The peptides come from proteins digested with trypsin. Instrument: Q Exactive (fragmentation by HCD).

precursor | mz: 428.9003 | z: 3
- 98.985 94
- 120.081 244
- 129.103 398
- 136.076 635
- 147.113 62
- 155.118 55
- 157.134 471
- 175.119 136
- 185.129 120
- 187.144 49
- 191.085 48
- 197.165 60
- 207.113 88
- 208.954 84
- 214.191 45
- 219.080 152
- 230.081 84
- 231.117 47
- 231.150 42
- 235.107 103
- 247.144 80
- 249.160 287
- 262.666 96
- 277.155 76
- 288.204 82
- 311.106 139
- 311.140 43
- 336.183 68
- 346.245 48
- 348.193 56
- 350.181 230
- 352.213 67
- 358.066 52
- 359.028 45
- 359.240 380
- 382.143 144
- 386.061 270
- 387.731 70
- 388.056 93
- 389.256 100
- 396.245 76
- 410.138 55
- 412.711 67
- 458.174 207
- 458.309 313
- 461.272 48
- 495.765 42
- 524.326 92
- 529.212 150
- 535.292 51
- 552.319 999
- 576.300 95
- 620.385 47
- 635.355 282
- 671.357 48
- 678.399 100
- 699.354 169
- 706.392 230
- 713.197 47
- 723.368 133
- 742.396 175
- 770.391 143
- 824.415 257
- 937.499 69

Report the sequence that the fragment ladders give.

In neutral form, the 3+ precursor at m/z 428.9003 has a mass of 1283.679 Da.

y series read C-terminus first; origin at water plus a proton (19.018):
y1 147.113: +128.095 = K
y3 346.245: +199.132 = a gap that could be A + K
y5 576.300: +230.055 = a mass that would fit D + D
y6 723.368: +147.068 = F
y8 937.499: +214.131 = a gap that could be L/I + T
Mass difference, last y ion to MH+: 347.19 = a gap, left open

The b-ion series, read from the N-terminus, with a start of 1.007 (one proton):
b2 277.155: +276.148 = a gap that could be L/I + Y
b3 348.193: +71.038 = A
b4 461.272: +113.079 = L/I
b ion 824.415: +363.143 = a gap, left open

Given the precursor mass, the b ion at 461.272 and the y ion at 723.368 break bonds that are 101.05 apart: T
Given the precursor mass, the b ion at 824.415 and the y ion at 576.300 break bonds that are 115.02 apart: D
Given the precursor mass, the b ion at 824.415 and the y ion at 346.245 break bonds that are 115.03 apart: D

That gives [276.148 Da]ALTFDD[199.132 Da]K; these steps do not settle the rest. L = Leu or Ile.

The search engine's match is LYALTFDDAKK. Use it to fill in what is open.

276.148 = LY (calculated 276.147)
199.132 = AK (calculated 199.132)
The whole peptide comes to 1283.676 Da, against 1283.679 measured.

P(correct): 99%
Peak assignments: {"120.081": "imm F", "129.103": "y1-H2O", "136.076": "imm Y", "147.113": "y1", "249.160": "a2", "277.155": "b2", "346.245": "y3", "348.193": "b3", "412.711": "y7²⁺", "461.272": "b4", "495.765": "y9-H2O²⁺", "576.300": "y5", "723.368": "y6", "824.415": "b7", "937.499": "y8"}